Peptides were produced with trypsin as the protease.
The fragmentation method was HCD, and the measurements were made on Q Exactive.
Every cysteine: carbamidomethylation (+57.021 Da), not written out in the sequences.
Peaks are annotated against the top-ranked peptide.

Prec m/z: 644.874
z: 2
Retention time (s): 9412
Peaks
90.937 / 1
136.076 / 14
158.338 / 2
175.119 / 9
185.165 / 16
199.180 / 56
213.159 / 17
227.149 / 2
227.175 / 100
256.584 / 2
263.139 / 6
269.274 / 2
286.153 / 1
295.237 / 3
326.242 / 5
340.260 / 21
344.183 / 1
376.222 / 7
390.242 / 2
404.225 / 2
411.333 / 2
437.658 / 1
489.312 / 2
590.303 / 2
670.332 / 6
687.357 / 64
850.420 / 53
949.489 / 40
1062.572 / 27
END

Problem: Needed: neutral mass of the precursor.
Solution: 1287.733 Da; that is (m/z − 1.00728) times 2.

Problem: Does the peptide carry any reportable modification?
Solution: No modifications to list.

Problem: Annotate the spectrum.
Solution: [(136.076, "imm(Y)"), (175.119, "y1+"), (185.165, "internal IV-CO"), (199.180, "a2+"), (213.159, "internal IV"), (227.175, "b2+"), (263.139, "internal VY"), (286.153, "y2-NH3+"), (326.242, "internal LIV"), (340.260, "b3+"), (344.183, "y5++"), (376.222, "internal IVY"), (404.225, "y3+"), (590.303, "y4+"), (670.332, "y5-NH3+"), (687.357, "y5+"), (850.420, "y6+"), (949.489, "y7+"), (1062.572, "y8+")]

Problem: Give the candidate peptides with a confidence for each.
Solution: LLIVYPWTQR (prob. 0.99)

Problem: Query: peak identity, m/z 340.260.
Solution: The signal at m/z 340.260 corresponds to b3+, namely the first 3 residues (LLI), charge 1+.

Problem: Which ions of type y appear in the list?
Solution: y1, y3, y4, y5, y6, y7 and y8.

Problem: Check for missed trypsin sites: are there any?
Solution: There are none.